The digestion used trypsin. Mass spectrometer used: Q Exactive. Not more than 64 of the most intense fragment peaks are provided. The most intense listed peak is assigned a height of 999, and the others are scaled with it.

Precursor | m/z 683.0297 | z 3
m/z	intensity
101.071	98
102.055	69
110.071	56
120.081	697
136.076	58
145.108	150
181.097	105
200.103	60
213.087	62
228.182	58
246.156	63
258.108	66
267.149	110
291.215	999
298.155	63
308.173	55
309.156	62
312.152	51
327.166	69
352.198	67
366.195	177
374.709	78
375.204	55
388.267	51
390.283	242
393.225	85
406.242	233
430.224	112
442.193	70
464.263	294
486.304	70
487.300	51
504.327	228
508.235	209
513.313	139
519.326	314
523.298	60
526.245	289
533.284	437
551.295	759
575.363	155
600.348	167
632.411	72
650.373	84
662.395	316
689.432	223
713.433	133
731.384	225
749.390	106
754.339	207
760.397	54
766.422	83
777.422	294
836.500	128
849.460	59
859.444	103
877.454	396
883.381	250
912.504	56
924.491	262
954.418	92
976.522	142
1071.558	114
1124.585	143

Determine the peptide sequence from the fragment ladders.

The precursor is at m/z 683.0297, its charge is 3+, and its neutral mass is 2046.067 Da.

Here is the y series, read from the C-terminus and starting from water plus a proton (19.018):
y1 291.215: +272.197 = K(+144.10)
y2 390.283: +99.068 = V
y3 504.327: +114.044 = N
y4 575.363: +71.036 = A
y5 662.395: +87.032 = S
y6 777.422: +115.027 = D
y7 924.491: +147.069 = F
y8 1071.558: +147.067 = F
From: last y ion; to: whole peptide (MH+); difference: 975.52 = a gap, left open

The b series is read from the N-terminus and starts from a proton (1.007):
b1 246.156: +245.149 = T with the terminal +144.10
b2 393.225: +147.069 = F
b3 464.263: +71.038 = A
b4 551.295: +87.032 = S
b6 749.390: +198.095 = tentatively P + T, order unknown
b7 877.454: +128.064 = Q
b8 976.522: +99.068 = V

These steps get as far as [+144.1021]-TFAS<198.095>QVFFDSANVK[+144.1021], leaving the gaps open.

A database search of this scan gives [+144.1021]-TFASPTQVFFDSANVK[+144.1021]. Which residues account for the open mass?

- PT: calculated 198.100, observed 198.095
Calculated mass 2046.067 Da; observed 2046.067 Da.

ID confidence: 0.99
Ion assignments:
291.215  y1
390.283  y2
504.327  y3
575.363  y4
662.395  y5
777.422  y6
924.491  y7
1071.558  y8
246.156  b1
393.225  b2
464.263  b3
551.295  b4
749.390  b6
877.454  b7
976.522  b8
487.300  y3-NH3
760.397  y6-NH3
533.284  b4-H2O
731.384  b6-H2O
859.444  b7-H2O
523.298  a4
849.460  a7
309.156  PTQ-H2O internal
327.166  PTQ internal
375.204  QVF internal
101.071  imm. Q
120.081  imm. F
145.108  whole tag